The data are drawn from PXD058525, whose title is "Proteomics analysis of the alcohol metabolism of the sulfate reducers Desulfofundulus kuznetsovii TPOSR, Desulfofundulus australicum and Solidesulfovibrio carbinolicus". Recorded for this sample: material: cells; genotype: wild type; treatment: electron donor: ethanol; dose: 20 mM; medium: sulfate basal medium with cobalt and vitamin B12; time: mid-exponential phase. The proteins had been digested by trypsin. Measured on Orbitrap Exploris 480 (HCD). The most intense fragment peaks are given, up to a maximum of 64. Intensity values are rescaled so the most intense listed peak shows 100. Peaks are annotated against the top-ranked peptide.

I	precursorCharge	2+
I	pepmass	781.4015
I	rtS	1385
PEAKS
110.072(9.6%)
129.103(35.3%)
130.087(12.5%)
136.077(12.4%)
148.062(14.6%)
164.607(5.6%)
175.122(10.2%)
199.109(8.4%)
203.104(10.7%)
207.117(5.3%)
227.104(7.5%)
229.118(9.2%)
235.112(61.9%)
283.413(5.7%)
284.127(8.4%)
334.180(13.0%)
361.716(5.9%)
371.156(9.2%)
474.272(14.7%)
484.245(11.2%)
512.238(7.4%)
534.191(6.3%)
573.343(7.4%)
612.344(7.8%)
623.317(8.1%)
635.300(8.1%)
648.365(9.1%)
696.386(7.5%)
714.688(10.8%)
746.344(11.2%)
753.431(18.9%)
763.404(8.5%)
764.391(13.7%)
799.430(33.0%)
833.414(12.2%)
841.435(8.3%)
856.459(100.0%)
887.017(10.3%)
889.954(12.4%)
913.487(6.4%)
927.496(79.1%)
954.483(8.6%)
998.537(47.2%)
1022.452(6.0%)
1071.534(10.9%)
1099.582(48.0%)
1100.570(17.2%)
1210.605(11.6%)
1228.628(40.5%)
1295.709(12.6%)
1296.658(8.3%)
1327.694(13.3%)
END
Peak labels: Y immonium = 136.077, y1 = 175.122, PE-CO internal = 199.109, a2 = 207.117, PE internal = 227.104, VE internal = 229.118, b2 = 235.112, GPE internal = 284.127, b3 = 334.180, y4 = 474.272, y5 = 573.343, b6 = 635.300, y7 = 799.430, y8 = 856.459, y9 = 927.496, y10 = 998.537, y11 = 1099.582, y12-H2O = 1210.605, y12 = 1228.628, y13 = 1327.694
Candidate: YAVETAAGPEVGLER, firm, 99%
Mass error: +6.4 ppm; Bond coverage: 10 of 14; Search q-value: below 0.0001; Protein: Two-component system response regulator (C3Y92_18370, A0A4V0YRE8); Order taken from the database: Y1-A2, P9-E10, G12-E14